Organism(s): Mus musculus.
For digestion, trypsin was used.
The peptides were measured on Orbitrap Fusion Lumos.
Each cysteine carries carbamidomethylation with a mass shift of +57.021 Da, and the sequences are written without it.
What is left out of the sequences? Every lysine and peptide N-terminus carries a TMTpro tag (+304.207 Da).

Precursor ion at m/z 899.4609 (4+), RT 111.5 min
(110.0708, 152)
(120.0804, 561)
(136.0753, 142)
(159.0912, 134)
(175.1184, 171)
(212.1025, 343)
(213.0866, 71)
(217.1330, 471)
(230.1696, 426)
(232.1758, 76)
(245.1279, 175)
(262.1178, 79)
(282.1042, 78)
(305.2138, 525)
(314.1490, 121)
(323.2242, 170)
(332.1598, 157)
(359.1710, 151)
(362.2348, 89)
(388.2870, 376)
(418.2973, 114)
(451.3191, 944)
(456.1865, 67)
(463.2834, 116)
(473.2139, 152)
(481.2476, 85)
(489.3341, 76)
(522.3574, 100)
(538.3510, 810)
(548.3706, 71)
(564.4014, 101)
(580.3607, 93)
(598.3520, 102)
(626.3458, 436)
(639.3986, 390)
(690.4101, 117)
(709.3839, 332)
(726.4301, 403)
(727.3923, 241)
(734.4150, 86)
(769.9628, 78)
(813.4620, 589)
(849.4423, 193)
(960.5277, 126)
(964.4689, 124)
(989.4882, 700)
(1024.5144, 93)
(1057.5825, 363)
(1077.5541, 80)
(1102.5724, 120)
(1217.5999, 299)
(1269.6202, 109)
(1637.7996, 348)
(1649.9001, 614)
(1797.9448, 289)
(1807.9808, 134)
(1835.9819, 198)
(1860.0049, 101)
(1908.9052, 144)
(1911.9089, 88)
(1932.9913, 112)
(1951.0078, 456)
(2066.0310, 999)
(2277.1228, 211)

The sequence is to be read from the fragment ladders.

The neutral mass is 3593.814 Da for the 4+ precursor at m/z 899.4609.

Reading from the C-terminal end, the y series starts at water plus a proton (19.018):
y1 451.3191: +432.3013 = K(+304.21)
y2 538.3510: +87.0319 = S
y3 639.3986: +101.0476 = T
y4 726.4301: +87.0315 = S
y5 813.4620: +87.0319 = S
y6 960.5277: +147.0657 = F
y7 1057.5825: +97.0548 = P
Taking the last y ion from MH+ leaves 2537.24 = a gap, not read here

The b ions, taken from the N-terminus, build up from a proton (1.007):
b1 362.2348: +361.2275 = G with the terminal +304.21
b2 463.2834: +101.0486 = T
b3 626.3458: +163.0624 = Y
b4 727.3923: +101.0465 = T
b6 989.4882: +262.0959 = a gap that could be D + F, or M + M
b7 1102.5724: +113.0842 = L/I
b8 1217.5999: +115.0275 = D
b9 1649.9001: +432.3002 = K(+304.21)
b10 1835.9819: +186.0818 = W
b11 1951.0078: +115.0259 = D
b12 2066.0310: +115.0232 = D
b14 2277.1228: +211.0918 = a gap that could be N + P

b 2277.1228 plus y 1057.5825 differs from the neutral mass plus two protons by 261.12 = a gap that could be F + N

What the steps support is GTYT[262.0959]LDKWDD[211.0918][261.12]PFSSTSK; they leave the rest open. I and L are not distinguished.

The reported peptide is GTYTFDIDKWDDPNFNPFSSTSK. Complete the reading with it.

262.0959: FD, 262.095 by calculation
211.0918: PN, 211.096 by calculation
261.12: FN, 261.111 by calculation
The peptide's calculated mass is 3593.814 Da.

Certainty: 99%
Peak assignments: 120.0804 [imm F] | 136.0753 [imm Y] | 159.0912 [imm W] | 212.1025 [int. PN] | 213.0866 [int. DP] | 217.1330 [int. PF-CO] | 245.1279 [int. PF] | 262.1178 [int. NF] | 305.2138 [tag ion] | 314.1490 [int. PFS-H2O] | 332.1598 [int. PFS] | 359.1710 [int. PNF] | 362.2348 [b1] | 451.3191 [y1] | 463.2834 [b2] | 473.2139 [int. PNFN] | 538.3510 [y2] | 598.3520 [a3] | 626.3458 [b3] | 639.3986 [y3] | 709.3839 [b4-H2O] | 726.4301 [y4] | 727.3923 [b4] | 734.4150 [int. DKW] | 813.4620 [y5] | 849.4423 [int. DKWD] | 960.5277 [y6] | 989.4882 [b6] | 1024.5144 [b12-H2O^2] | 1057.5825 [y7] | 1102.5724 [b7] | 1217.5999 [b8] | 1269.6202 [b16^2] | 1649.9001 [b9] | 1807.9808 [a10] | 1835.9819 [b10] | 1932.9913 [b11-H2O] | 1951.0078 [b11] | 2066.0310 [b12] | 2277.1228 [b14]